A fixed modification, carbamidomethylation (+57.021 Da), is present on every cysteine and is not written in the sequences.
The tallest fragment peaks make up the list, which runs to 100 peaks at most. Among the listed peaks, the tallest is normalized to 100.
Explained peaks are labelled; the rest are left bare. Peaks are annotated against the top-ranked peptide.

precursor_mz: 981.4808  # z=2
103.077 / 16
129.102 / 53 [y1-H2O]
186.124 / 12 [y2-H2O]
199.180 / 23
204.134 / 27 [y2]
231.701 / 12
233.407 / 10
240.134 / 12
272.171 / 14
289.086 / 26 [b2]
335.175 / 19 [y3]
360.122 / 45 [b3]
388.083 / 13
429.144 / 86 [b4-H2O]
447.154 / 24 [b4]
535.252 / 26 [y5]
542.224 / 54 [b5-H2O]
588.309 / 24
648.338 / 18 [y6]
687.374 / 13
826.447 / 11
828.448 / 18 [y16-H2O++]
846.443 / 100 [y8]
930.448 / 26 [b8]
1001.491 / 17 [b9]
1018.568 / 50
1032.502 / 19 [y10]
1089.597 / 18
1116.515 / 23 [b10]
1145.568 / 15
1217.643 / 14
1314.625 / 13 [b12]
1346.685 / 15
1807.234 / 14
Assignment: (ac)-MDASLEKIADPTLAEMGK - very strong
Mods: acetylation on the N-terminus
Formula: C83H140N20O30S2
Theoretical neutral mass: 1960.9486 Da
Error: -0.8 ppm
Matched intensity: 69%
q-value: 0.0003
Neutral mass: 1960.947 Da

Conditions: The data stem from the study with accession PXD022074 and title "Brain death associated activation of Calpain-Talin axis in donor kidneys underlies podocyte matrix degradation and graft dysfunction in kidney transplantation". The sample originates from Homo sapiens. For digestion, trypsin was used. Instrument | Q Exactive HF.